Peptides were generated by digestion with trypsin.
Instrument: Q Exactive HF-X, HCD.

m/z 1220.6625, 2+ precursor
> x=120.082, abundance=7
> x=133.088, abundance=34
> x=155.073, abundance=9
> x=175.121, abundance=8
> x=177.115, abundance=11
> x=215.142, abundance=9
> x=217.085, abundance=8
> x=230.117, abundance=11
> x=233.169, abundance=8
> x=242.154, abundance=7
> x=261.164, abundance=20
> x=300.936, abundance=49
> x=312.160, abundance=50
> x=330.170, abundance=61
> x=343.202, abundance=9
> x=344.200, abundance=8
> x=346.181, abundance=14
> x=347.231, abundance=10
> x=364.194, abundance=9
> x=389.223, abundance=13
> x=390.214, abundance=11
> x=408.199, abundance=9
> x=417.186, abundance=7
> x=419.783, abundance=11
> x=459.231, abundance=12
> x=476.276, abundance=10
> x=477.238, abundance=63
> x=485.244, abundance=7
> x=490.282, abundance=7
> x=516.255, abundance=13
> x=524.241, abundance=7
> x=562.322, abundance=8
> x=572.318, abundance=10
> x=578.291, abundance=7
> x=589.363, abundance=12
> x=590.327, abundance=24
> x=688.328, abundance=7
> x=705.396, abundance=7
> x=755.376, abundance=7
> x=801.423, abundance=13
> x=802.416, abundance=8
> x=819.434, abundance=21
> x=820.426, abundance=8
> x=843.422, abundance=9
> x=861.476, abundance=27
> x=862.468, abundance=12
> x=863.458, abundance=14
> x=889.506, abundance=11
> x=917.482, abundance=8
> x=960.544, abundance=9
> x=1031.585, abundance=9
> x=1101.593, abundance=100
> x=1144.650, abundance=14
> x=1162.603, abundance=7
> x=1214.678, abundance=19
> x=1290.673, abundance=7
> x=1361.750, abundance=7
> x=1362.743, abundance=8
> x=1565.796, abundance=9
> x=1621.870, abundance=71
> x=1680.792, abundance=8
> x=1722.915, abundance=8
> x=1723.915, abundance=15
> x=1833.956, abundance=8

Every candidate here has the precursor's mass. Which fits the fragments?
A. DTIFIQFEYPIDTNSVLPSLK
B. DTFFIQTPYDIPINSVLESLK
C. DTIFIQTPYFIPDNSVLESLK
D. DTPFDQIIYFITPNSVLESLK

Answer: C
Matched b and y ion counts: 6 for A, 5 for B, 14 for C and 5 for D.

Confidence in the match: high, 90%
Fragment assignments: Imm-F at 120.082, int TI at 215.142, b2 at 217.085, int QT at 230.117, int IF-28 at 233.169, int IQ at 242.154, int IF at 261.164, b3-18 at 312.160, b3 at 330.170, int IQT at 343.202, y3 at 347.231, int FIQ at 389.223, int PYF at 408.199, b4-18 at 459.231, y4 at 476.276, b4 at 477.238, b5-18 at 572.318, y5 at 589.363, b5 at 590.327, b7-18 at 801.423, b7-17 at 802.416, b7 at 819.434, y8 at 889.506, y16-17^2+ at 917.482, y10 at 1101.593, y11 at 1214.678, y12 at 1361.750, y12 M+1 at 1362.743, y14 at 1621.870, y15 at 1722.915, y15 M+1 at 1723.915, y16-17 at 1833.956